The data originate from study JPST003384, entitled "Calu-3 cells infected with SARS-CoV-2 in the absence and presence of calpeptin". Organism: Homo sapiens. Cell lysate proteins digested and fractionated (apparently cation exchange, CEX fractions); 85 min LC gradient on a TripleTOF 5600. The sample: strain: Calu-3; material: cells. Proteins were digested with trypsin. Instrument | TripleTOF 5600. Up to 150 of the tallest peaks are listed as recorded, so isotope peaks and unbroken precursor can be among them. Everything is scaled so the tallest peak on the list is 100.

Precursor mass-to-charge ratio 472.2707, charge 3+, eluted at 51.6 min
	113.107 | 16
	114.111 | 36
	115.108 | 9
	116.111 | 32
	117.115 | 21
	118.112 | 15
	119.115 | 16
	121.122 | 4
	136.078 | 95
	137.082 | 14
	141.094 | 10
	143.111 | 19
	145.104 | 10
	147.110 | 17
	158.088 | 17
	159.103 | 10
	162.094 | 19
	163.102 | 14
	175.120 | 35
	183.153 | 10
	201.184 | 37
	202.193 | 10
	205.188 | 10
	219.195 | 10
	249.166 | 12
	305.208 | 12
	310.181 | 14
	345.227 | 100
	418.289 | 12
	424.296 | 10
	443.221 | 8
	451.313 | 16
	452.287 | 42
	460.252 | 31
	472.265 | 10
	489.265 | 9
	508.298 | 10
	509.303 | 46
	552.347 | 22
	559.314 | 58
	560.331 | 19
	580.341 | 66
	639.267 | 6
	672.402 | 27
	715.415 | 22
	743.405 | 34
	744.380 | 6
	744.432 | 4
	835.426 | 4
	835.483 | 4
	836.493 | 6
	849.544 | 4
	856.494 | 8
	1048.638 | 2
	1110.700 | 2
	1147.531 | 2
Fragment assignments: 175.12 = y1; 345.23 = y3; 460.25 = y4; 559.31 = y5; 672.40 = y6; 835.48 = y7; 452.29 = b1; 509.30 = b2; 580.34 = b3; 743.41 = b4; 856.49 = b5; 443.22 = y4-NH3; 552.35 = a3; 715.42 = a4; 136.08 = imm Y; 113.11 = tag reporter; 114.11 = tag reporter; 115.11 = tag reporter; 116.11 = tag reporter; 117.12 = tag reporter; 118.11 = tag reporter; 119.12 = tag reporter; 121.12 = tag reporter; 137.08 = imm Y isotope
Putative peptide: (+304.21)-FGAYIVDGLR
Assignment confidence: 0.99
Modified residues: an iTRAQ 8-plex tag on the N-terminus
Formula: C59[13C]7H103N16[15N]O17
Share of listed intensity explained: 69%
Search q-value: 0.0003
Residues the ladder does not order: G8-L9